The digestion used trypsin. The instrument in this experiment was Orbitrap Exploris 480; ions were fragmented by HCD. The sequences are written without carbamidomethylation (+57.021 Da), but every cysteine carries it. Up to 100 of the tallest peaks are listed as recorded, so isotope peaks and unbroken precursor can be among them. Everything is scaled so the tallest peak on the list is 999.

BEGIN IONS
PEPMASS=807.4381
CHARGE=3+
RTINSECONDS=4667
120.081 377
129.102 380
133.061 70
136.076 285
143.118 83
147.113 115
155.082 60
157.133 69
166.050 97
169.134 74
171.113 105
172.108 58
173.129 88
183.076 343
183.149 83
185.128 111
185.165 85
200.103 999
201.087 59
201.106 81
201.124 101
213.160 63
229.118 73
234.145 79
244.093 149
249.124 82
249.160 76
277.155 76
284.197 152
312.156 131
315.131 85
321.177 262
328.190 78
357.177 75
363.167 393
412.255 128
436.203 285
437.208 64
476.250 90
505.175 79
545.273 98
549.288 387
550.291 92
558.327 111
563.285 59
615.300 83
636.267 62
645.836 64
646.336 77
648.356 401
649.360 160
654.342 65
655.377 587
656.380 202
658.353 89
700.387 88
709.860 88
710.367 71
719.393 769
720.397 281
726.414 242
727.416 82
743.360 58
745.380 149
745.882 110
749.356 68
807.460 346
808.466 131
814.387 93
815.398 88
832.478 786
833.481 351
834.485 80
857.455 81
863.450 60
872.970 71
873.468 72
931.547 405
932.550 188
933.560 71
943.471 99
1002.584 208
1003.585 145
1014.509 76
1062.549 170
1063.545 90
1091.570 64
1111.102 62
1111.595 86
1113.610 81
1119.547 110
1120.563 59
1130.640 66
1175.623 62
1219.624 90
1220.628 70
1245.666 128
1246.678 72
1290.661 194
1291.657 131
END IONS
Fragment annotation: 147.11 y1+ +K, 234.15 y2+ +S, 321.18 y3+ +S, 436.20 y4+ +D, 549.29 y5+ +L, 648.36 y6+ +V, 719.39 y7+ +A, 832.48 y8+ +L, 931.55 y9+ +V, 1002.58 y10+ +A, 1130.64 y11+ +Q, 1245.67 y12+ +D, 872.97 y16++, 1111.10 y20++, 200.10 b2+ +AQ, 363.17 b3+ +Y, 476.25 b4+ +L, 563.29 b5+ +S, 1062.55 b9+, 1175.62 b10+ +I, 1290.66 b11+ +D, 645.84 b11++, 709.86 b12++ +Q, 745.38 b13++ +A, 129.10 y1-H2O+, 1113.61 y11-NH3+, 183.08 b2-NH3+, 545.27 b5-H2O+, 658.35 b6-H2O+, 172.11 a2+, 143.12 internal AV-CO, 157.13 internal LA-CO, 171.11 internal AV, 173.13 internal LS-CO, 185.13 internal LA, 185.17 internal VL-CO, 201.12 internal LS, 213.16 internal VL, 229.12 internal ID, 244.09 internal DQ, 249.16 internal YL-CO, 277.16 internal YL, 284.20 internal AVL, 315.13 internal DQA, 357.18 internal IDQ, 412.26 internal QAVL, 136.08 immonium Y, 201.11 b2+ 13C, 437.21 y4+ 13C, 550.29 y5+ 13C, 646.34 b11++ 13C, 649.36 y6+ 13C, 710.37 b12++ 13C, 720.40 y7+ 13C, 745.88 b13++ 13C, 833.48 y8+ 13C, 834.49 y8+ 13C2, 873.47 y16++ 13C, 932.55 y9+ 13C, 933.56 y9+ 13C2, 1003.59 y10+ 13C, 1063.55 b9+ 13C, 1111.60 y20++ 13C, 1246.68 y12+ 13C, 1291.66 b11+ 13C
Likeliest peptide: AQYLSIKEEIDQAVLAVLDSSK
Reliability: 0.99
Alternative assignments: none found
Modified residues: none
Theoretical neutral mass: 2419.2846 Da
Order taken from the database: A1-Q2, K7-E9